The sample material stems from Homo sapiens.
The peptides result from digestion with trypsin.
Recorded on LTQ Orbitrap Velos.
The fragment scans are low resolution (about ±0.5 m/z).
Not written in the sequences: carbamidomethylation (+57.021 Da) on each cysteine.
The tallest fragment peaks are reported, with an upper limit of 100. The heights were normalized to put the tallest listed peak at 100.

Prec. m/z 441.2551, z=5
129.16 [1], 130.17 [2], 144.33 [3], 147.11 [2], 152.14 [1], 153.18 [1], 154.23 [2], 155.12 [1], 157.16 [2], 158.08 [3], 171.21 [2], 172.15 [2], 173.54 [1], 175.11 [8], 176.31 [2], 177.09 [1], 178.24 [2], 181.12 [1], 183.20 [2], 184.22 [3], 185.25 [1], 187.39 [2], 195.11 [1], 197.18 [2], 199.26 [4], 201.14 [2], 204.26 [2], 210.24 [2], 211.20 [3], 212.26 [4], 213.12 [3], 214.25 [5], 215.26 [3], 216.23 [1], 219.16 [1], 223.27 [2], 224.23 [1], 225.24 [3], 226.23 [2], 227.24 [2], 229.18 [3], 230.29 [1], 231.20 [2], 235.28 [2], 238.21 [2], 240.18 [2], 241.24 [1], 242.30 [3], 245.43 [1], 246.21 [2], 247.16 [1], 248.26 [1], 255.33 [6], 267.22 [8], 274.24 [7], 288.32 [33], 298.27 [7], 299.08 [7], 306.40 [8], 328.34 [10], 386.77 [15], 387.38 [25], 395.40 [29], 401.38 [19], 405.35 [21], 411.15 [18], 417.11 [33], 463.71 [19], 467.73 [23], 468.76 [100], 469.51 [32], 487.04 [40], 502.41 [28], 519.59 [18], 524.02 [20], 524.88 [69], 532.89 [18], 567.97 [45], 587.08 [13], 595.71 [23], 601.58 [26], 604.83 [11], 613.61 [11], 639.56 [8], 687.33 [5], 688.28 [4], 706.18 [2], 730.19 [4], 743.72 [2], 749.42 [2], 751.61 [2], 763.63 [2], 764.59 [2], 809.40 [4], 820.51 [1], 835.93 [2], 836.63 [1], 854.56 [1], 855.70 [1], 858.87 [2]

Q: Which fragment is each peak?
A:
* 175.11 = y1 +R
* 288.32 = y2 +L
* 401.38 = y3 +L
* 502.41 = y4 +T
* 306.40 = b6++
* 468.76 = b9++ +PLD
* 532.89 = b10++ +K
* 463.71 = b13+++ +HEG
* 730.19 = b14++ +A
* 487.04 = b14+++
* 524.88 = b15+++ +L
* 567.97 = b16+++ +E
* 210.24 = b2-H2O
* 211.20 = b2-NH3
* 524.02 = b10-H2O++
* 601.58 = b11++ or b17+++

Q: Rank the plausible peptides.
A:
#1 RAAVGRPLDKHEGALETLLR, probability 99%